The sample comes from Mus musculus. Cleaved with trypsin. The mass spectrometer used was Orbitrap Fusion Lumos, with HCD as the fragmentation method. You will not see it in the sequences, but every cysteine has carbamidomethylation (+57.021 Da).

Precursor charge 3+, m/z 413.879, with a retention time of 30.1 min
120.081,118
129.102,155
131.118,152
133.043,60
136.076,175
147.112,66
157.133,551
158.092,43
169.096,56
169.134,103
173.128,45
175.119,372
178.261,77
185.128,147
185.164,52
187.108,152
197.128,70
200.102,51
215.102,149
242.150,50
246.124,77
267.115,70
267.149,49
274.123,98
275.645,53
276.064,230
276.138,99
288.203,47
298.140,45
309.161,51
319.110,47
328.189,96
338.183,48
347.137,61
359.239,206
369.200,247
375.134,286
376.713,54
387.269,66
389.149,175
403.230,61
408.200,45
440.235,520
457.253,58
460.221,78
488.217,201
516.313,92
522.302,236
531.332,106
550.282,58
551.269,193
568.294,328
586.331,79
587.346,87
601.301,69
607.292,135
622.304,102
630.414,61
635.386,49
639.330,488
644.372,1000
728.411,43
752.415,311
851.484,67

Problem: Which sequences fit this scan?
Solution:
1. LCDVLAQAGHR: very high

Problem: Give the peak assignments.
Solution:
immonium C(cam): 133.043
y1-NH3: 158.092
y1: 175.119
a2: 246.124
b2: 274.123
y5-NH3^2+: 276.138
internal DVL: 328.189
y3: 369.200
internal CDV: 375.134
y7^2+: 376.713
b3: 389.149
y4: 440.235
a4: 460.221
b4: 488.217
y5-NH3: 551.269
y5: 568.294
b5: 601.301
y6-NH3: 622.304
y6: 639.330
y7: 752.415
y8: 851.484
Another precursor seems to contribute: GGGHVAQIYAIR, charge 3, m/z 414.56; its peaks: y2 288.203, y3 359.239, b5 408.200, y4 522.302, b7 607.292, y5 635.386